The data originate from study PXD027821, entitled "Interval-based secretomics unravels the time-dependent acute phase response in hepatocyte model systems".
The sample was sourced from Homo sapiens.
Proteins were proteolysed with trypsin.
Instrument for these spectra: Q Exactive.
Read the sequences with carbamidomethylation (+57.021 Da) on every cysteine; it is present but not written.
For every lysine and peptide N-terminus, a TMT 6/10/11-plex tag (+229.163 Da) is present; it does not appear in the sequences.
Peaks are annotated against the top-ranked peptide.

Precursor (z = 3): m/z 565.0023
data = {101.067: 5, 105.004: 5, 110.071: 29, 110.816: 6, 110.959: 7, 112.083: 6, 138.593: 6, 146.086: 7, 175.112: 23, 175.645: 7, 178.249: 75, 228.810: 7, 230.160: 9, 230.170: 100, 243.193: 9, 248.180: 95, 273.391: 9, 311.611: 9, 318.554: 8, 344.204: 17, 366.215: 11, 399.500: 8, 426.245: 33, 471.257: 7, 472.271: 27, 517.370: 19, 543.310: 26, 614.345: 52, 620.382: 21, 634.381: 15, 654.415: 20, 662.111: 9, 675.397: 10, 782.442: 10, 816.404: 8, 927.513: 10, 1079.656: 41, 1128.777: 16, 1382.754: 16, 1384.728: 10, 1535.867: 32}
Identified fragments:
tag ion 230.17
y4 426.25
b2 472.27
b3 543.31
b4 614.35
b8(2+) 634.38
int. PAQK 654.42
y11(2+) 675.40
b6 782.44
y8 1079.66
Assignment: NQAAPAQKPPGR
Confidence: confident, 99%
Monoisotopic mass: 1691.9837 Da | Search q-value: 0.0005 | Protein: EZH inhibitory protein (EZHIP, Q86X51) | Neutral mass: 1691.985 Da | Residues whose order the peaks leave open: P5-A6, Q7-K8, P9-R12